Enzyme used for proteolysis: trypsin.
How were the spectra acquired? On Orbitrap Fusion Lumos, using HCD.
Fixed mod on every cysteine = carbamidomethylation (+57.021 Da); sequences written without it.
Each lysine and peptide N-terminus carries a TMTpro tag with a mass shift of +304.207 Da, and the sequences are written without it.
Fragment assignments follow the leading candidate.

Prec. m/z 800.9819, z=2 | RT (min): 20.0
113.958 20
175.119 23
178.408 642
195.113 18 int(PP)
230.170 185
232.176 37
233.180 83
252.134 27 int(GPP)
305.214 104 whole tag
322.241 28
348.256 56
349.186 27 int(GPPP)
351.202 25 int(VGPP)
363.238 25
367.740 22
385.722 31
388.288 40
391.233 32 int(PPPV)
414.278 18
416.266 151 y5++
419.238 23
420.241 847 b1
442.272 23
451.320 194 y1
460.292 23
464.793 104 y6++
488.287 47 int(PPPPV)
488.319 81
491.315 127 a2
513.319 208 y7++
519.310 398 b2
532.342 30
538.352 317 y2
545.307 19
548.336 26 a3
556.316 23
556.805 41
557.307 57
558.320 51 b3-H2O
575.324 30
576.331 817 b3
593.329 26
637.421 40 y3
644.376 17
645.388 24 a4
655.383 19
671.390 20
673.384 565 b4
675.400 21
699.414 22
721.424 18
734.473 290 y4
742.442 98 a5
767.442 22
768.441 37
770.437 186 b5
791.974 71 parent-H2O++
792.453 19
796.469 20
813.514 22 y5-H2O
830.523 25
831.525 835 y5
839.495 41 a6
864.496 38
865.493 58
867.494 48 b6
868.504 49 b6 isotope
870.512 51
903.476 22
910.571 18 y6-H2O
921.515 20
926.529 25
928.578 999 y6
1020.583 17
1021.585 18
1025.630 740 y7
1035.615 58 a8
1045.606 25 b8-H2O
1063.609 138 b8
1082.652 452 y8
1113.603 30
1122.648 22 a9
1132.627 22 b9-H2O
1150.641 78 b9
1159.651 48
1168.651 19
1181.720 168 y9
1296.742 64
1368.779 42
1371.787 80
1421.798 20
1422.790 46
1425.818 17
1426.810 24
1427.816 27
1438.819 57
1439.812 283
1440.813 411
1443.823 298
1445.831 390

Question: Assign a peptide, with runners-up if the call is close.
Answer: DVGPPPPVSK (prob. 99%)

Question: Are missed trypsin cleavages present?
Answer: Zero missed sites.

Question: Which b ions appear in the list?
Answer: b1, b2, b3, b4, b5, b6, b8 and b9.